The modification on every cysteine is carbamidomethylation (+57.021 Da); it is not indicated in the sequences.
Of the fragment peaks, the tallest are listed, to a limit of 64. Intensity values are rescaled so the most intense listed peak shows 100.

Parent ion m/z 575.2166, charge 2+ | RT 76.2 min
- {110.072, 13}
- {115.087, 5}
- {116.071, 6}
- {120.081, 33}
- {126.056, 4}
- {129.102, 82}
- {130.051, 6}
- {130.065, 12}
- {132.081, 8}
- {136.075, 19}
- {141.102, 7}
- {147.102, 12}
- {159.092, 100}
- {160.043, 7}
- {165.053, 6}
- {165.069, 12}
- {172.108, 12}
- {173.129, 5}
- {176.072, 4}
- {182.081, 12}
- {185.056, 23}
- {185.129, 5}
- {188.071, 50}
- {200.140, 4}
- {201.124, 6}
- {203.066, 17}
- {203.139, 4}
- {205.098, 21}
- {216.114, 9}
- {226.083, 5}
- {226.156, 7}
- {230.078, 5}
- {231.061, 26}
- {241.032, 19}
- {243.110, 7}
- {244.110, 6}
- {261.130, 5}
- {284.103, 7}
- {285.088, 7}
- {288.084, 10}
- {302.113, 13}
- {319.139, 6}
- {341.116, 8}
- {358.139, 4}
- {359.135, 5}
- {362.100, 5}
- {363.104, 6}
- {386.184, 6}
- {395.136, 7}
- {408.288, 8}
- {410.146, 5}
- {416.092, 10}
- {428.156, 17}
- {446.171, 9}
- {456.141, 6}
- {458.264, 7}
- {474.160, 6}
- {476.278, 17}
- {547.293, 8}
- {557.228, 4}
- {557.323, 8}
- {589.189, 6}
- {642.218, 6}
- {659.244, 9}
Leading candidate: DDGWDNQNW [high]
Mods: none; Formula: C49H60N14O19; Monoisotopic mass: 1148.4159 Da; Intensity explained: 28%; Bond coverage: 6 of 8; From protein: ADP-ribosylation factor GTPase-activating protein 1 (ARFGAP1, Q8N6T3); Location: 398-406; Observed mass: 1148.419 Da
Fragment matches: Imm-W 159.092; a2 203.066; y1 205.098; b2 231.061; b3 288.084; y2-NH3 302.113; y2 319.139; internal DNQ 358.139; internal DGW 359.135; b4 474.160; b5 589.189; y5-NH3 659.244

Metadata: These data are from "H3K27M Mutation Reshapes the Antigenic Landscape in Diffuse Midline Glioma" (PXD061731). This sample is of Homo sapiens origin. Sample details: strain: BT245; material: cells; genotype: H3K27M knockout (mutant H3F3A allele disrupted); health: diffuse midline glioma, H3K27-altered; treatment: untreated; medium: tumour stem medium; extract: HLA class I immunoprecipitation (W6/32). No protease step here; the peptides were measured undigested. Fragmentation by HCD; spectra measured on Orbitrap Exploris 480.